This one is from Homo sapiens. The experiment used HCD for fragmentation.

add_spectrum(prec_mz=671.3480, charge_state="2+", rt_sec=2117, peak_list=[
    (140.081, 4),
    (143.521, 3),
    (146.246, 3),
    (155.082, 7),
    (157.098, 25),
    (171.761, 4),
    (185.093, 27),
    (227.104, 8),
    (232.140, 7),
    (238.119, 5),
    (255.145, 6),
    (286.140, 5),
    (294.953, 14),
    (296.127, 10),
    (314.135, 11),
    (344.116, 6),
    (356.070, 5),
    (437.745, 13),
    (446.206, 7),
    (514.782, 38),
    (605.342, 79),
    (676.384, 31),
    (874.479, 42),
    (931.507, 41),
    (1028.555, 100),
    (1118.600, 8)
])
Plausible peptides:
1. SPEPGPTAPYLGR [99%]
Mods: none | Elemental formula: C60H92N16O19 | Explained intensity: 87% | Residues whose order the peaks leave open: S1-P2, P6-T7, P9-L11, G12-R13
Ion assignments: 155.082 internal PG; 157.098 a2; 185.093 b2; 227.104 internal PE; 232.140 y2; 286.140 a3; 296.127 b3-H2O; 314.135 b3; 437.745 y8^2; 514.782 y10^2; 605.342 y5; 676.384 y6; 874.479 y8; 931.507 y9; 1028.555 y10